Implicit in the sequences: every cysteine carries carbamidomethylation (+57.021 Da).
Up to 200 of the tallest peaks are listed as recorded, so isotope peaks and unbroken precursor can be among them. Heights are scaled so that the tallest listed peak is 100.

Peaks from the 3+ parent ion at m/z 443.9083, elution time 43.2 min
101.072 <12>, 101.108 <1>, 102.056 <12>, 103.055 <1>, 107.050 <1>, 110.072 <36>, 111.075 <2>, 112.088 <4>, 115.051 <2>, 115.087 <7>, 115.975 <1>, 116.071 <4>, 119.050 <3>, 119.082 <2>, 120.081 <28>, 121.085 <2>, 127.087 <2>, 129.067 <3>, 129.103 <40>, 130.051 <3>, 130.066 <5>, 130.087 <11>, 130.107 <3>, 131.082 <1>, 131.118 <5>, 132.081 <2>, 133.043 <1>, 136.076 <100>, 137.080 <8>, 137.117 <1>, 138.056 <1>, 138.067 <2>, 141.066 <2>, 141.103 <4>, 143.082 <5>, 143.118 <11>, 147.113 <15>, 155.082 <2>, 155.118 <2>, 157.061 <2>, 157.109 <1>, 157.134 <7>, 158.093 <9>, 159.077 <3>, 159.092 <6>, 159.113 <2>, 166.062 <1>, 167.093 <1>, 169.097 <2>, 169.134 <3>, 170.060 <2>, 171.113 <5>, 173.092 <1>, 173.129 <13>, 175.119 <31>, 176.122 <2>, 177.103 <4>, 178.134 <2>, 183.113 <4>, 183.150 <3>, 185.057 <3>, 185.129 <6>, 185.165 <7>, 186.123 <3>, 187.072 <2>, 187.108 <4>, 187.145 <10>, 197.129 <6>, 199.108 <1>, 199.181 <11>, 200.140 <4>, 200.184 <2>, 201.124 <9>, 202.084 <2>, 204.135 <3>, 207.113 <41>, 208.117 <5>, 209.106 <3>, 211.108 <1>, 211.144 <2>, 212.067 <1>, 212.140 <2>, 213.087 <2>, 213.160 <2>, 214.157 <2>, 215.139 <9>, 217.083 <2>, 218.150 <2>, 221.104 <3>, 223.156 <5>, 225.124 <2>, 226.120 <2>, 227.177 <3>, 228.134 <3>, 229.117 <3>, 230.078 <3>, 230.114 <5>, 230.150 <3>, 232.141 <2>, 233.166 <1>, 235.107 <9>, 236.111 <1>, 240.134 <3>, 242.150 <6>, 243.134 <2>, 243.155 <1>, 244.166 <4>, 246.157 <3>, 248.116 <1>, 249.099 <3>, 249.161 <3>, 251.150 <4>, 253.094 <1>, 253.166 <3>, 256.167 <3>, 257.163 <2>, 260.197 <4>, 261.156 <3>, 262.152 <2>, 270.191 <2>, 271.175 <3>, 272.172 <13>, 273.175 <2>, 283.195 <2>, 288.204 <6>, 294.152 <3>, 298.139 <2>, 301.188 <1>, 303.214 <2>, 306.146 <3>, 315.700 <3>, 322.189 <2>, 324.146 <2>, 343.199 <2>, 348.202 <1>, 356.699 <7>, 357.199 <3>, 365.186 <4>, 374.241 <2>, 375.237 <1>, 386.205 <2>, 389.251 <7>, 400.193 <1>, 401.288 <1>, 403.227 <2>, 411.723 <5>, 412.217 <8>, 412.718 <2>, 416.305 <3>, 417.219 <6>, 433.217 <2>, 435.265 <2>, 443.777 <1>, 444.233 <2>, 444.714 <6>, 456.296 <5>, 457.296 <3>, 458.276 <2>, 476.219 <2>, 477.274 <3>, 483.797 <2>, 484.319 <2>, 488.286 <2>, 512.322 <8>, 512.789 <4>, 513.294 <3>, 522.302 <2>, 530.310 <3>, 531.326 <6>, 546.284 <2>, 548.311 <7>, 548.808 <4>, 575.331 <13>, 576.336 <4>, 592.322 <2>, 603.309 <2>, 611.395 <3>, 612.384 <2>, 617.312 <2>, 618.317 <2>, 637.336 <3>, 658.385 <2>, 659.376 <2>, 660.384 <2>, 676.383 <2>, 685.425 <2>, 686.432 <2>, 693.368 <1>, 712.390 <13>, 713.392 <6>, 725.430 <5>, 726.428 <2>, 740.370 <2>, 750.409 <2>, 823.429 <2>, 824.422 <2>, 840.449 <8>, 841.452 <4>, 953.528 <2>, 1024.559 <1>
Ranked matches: {"AYAALQHWTIR": 0.99}
Elemental formula: C62H92N18O15
Cleavages seen: 9 of 10
Protein: Tumor necrosis factor receptor superfamily member 21 (TNFRSF21, O75509)
Location: 459-469
Measured neutral mass: 1328.703 Da
Residues whose order the peaks leave open: A1-Y2
Peak annotations: 175.119 is y1+; 288.204 is y2+; 389.251 is y3+; 575.331 is y4+; 712.390 is y5+; 356.699 is y5++; 840.449 is y6+; 953.528 is y7+; 477.274 is y7++; 512.789 is y8++; 548.311 is y9++; 235.107 is b2+; 306.146 is b3+; 157.109 is y1-H2O+; 158.093 is y1-NH3+; 270.191 is y2-H2O+; 271.175 is y2-NH3+; 186.123 is y3-H2O++; 823.429 is y6-NH3+; 411.723 is y6-H2O++; 412.217 is y6-NH3++; 207.113 is a2+; 115.087 is int AA-CO; 143.082 is int AA; 157.134 is int AL-CO; 185.129 is int AL; 187.145 is int TI-CO; 197.129 is int TI-H2O; 214.157 is int LQ-CO; 215.139 is int TI; 242.150 is int LQ; 256.167 is int AAL; 324.146 is int HW; 101.072 is imm Q; 110.072 is imm H; 112.088 is imm R-NH3; 136.076 is imm Y; 159.092 is imm W; 111.075 is imm H iso1; 137.080 is imm Y iso1; 176.122 is y1+ iso1; 208.117 is a2+ iso1; 236.111 is b2+ iso1; 243.155 is int LQ iso1; 357.199 is y5++ iso1; 412.718 is y6-NH3++ iso1; 513.294 is y8++ iso1; 548.808 is y9++ iso1; 576.336 is y4+ iso1; 713.392 is y5+ iso1; 841.452 is y6+ iso1

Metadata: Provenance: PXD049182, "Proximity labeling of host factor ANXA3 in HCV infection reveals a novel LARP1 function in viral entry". Protein digestion was performed with trypsin. The measurements used Q Exactive as the mass spectrometer and HCD for fragmentation.